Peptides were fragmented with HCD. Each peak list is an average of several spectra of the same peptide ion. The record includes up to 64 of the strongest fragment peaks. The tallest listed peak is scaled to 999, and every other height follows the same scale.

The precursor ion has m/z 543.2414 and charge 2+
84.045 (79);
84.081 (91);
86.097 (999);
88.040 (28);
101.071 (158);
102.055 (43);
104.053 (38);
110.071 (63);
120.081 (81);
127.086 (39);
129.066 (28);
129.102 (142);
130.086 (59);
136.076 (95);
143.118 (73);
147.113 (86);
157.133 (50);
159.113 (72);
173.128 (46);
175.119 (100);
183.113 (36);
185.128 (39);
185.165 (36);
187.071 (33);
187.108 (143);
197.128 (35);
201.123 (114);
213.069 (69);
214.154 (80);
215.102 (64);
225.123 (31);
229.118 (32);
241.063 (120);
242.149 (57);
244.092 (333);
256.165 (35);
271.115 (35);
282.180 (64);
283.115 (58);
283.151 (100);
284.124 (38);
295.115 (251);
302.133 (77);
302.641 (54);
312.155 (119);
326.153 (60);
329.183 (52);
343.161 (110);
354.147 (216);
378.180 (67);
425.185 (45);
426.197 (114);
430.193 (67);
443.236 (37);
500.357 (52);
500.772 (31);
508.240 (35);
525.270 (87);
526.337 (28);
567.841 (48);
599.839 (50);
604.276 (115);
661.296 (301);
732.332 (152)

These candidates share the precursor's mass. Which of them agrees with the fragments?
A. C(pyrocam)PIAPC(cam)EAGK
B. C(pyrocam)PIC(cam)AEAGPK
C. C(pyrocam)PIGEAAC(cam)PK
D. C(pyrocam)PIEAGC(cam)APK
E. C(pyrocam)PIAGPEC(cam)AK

Candidate E.

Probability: 0.99
Ions assigned: immonium E-H2O 84.05 | immonium K-NH3 84.08 | immonium L/I 86.10 | int. AG-CO 101.07 | immonium E 102.06 | int. AG 129.07 | y1-H2O 129.10 | y1-NH3 130.09 | y1 147.11 | int. IA-CO 157.13 | int. IA 185.13 | y2-NH3 201.12 | a2 213.07 | b2 241.06 | int. IAG 242.15 | int. PIA 282.18 | int. GPE 284.12 | y5^2+ 302.64 | a3 326.15 | b3 354.15 | y3 378.18 | b4 425.19 | y5 604.28 | y6 661.30 | y7 732.33